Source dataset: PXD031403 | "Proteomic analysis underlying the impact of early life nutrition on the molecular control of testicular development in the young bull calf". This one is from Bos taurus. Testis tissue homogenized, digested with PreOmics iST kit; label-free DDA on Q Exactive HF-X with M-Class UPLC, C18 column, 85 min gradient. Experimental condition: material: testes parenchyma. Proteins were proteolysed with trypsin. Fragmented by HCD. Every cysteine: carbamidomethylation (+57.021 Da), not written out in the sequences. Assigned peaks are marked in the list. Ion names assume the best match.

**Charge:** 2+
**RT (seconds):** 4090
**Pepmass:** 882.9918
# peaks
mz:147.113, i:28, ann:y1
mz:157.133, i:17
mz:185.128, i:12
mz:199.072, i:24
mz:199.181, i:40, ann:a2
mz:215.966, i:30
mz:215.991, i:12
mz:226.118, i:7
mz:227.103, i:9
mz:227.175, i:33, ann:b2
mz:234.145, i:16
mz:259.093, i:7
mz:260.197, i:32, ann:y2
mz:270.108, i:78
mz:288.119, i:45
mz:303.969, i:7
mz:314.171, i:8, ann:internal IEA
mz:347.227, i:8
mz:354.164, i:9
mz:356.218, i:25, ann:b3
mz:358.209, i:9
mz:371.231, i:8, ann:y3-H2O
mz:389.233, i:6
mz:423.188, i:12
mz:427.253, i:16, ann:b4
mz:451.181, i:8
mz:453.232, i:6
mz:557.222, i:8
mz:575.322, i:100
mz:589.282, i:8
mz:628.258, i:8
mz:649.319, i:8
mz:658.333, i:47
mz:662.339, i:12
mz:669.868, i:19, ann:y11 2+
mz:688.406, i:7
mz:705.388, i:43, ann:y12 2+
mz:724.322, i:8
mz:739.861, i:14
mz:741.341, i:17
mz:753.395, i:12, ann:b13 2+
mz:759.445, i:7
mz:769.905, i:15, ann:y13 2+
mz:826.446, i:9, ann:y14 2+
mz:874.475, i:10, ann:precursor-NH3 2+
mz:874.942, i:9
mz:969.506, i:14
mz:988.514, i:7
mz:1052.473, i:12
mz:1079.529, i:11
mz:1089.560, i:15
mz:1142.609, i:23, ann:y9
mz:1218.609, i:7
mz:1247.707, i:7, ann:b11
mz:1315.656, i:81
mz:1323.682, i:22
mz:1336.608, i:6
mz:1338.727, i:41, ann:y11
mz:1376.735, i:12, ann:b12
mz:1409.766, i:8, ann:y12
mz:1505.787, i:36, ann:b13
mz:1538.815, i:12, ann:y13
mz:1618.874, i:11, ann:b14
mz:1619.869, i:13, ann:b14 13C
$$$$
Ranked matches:
* IIEAPVPEREIEEIK (99%)
Mods: none | Chemical formula: C79H133N19O26 | Mass error: +1.2 ppm | Bond coverage: 9 of 14 | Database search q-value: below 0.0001 | Neutral mass: 1763.969 Da
Probably mixed in: DTAYPETNDAIPMISK/2 at m/z 883.42, with 234.145 -> y2; 288.119 -> b3; 347.227 -> y3; 451.181 -> b4; 575.322 -> y5; 688.406 -> y6; 759.445 -> y7; 988.514 -> y9; 1089.560 -> y10; 1218.609 -> y11; 1315.656 -> y12